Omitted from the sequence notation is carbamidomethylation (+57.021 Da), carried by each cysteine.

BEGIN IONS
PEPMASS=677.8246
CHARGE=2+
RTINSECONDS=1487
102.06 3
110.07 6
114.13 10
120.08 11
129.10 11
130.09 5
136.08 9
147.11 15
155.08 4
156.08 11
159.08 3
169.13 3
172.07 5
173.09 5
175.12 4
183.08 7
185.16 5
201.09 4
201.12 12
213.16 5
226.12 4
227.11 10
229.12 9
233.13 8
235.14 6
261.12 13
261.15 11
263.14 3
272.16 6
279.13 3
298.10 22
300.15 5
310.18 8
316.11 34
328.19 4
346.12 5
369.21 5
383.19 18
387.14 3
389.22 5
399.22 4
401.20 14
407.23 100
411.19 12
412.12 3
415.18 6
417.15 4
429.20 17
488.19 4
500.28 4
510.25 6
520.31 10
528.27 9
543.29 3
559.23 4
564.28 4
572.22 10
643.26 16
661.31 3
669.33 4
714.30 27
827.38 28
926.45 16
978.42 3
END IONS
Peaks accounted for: 156.08 -> y1, 227.11 -> y2, 572.22 -> y5, 643.26 -> y6, 714.30 -> y7, 827.38 -> y8, 926.45 -> y9, 201.09 -> b2, 316.11 -> b3, 429.20 -> b4, 528.27 -> b5, 183.08 -> b2-18, 298.10 -> b3-18, 411.19 -> b4-18, 510.25 -> b5-18, 102.06 -> a1, 173.09 -> a2, 401.20 -> a4, 300.15 -> internal-ADI, 328.19 -> internal-DIV, 346.12 -> internal-CGQ, 399.22 -> internal-ADIV, 417.15 -> internal-ACGQ, 110.07 -> imm. H
Assignment: EADIVIAACGQAH
Confidence in the match: 0.99
Not ruled out: nothing close
Mods: only the fixed ones | Elemental formula: C56H91N17O20S | Monoisotopic mass: 1353.6347 Da | Explained intensity: 44% | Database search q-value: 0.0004 | Peptide ends: one end was not made by the enzyme | Residues the ladder does not order: E1-A2, C9-Q11

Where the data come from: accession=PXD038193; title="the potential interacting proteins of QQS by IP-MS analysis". The origin of the sample is Arabidopsis thaliana. The protein sample was treated with trypsin for digestion. Measured on LTQ (HCD).